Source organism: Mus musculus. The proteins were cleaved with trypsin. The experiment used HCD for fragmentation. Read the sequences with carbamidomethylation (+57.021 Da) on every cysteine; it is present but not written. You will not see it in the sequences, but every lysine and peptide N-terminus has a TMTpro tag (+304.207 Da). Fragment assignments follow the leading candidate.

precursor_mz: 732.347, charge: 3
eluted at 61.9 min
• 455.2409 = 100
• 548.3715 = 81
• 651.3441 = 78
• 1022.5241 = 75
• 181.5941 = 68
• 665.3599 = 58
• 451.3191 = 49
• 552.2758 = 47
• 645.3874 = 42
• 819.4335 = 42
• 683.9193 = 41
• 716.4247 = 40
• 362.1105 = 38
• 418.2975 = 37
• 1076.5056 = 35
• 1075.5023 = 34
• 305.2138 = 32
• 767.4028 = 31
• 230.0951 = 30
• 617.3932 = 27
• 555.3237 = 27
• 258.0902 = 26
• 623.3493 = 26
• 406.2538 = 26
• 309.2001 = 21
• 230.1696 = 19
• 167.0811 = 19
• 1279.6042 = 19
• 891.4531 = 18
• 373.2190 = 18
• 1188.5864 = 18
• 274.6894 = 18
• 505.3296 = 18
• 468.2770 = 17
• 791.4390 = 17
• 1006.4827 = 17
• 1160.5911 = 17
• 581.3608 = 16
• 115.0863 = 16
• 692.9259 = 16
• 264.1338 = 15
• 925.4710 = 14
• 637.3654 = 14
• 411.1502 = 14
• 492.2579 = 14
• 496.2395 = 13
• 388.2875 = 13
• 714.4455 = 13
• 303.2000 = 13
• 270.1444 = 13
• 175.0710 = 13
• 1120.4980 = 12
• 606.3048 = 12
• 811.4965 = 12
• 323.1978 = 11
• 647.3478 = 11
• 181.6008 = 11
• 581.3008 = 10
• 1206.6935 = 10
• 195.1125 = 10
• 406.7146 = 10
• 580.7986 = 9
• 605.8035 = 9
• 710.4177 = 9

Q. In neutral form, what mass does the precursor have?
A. 2194.019 Da; that is (m/z − 1.00728) times 3.

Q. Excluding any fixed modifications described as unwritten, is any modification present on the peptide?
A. Yep: phosphorylation on S7 and phosphorylation on S11.

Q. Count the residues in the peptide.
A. The peptide has 13 residues.

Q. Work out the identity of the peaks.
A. 274.6894 -> y2++; 305.2138 -> intact tag; 309.2001 -> y3-H3PO4++; 362.1105 -> internal-PPS(ph); 406.2538 -> y5-H3PO4++; 406.7146 -> y4++; 418.2975 -> b1; 451.3191 -> y1; 455.2409 -> y5++; 505.3296 -> b2; 548.3715 -> y2; 617.3932 -> y3-H3PO4; 637.3654 -> a3; 647.3478 -> b3-H2O; 665.3599 -> b3; 714.4455 -> y4-H3PO4; 811.4965 -> y5-H3PO4; 891.4531 -> b5; 1006.4827 -> b6; 1075.5023 -> b7-H3PO4; 1076.5056 -> b7-H3PO4 iso1; 1188.5864 -> b8-H3PO4

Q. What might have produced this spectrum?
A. LSCPEDS(ph)LPPS(ph)PK, confident

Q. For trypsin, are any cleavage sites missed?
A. No.

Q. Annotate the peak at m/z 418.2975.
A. It is b1 at m/z 418.2975: the first residue (L), charge 1+.